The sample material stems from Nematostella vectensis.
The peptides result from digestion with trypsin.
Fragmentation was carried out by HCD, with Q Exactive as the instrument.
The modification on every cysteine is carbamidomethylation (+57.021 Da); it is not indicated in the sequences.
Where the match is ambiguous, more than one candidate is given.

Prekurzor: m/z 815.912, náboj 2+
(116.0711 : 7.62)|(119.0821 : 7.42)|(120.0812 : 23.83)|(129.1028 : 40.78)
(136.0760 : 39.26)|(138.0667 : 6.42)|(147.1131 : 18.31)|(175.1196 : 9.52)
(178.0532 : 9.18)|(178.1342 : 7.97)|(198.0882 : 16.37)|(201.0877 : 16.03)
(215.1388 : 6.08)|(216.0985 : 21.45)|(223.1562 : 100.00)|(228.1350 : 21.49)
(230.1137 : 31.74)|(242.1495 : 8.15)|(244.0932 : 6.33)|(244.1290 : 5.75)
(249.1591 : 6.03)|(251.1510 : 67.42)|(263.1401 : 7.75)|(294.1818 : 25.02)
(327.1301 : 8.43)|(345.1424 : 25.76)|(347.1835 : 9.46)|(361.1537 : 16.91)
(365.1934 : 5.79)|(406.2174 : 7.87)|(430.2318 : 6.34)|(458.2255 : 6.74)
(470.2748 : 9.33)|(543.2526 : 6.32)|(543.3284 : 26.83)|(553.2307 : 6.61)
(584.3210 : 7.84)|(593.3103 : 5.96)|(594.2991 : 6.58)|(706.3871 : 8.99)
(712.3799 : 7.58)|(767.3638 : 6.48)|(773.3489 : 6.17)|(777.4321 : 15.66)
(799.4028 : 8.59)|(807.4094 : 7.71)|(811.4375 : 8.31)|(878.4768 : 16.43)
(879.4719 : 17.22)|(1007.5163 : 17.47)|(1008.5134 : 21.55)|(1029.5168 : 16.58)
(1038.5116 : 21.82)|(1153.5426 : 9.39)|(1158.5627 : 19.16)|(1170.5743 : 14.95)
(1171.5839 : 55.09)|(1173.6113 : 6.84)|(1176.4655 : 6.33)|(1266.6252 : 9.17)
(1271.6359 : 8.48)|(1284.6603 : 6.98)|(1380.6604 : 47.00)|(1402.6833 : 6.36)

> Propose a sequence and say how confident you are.
  HINLDGTINTEEFK (99%)

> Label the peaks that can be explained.
ion	m/z
Imm-F	120.0812
y1-H2O	129.1028
y1	147.1131
a2	223.1562
b2	251.1510
y2	294.1818
int. NTE-H2O	327.1301
int. NTE	345.1424
b3-H2O	347.1835
b3	365.1934
int. TINT	430.2318
int. INTE	458.2255
b5	593.3103
y6	767.3638
y9	1038.5116
y10	1153.5426
y11	1266.6252
y12	1380.6604

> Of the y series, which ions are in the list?
y1, y2, y6, y9, y10, y11 and y12.

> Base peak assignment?
The ion at m/z 223.1562 is a2, corresponding to the first 2 residues (HI), charge 1+, minus CO.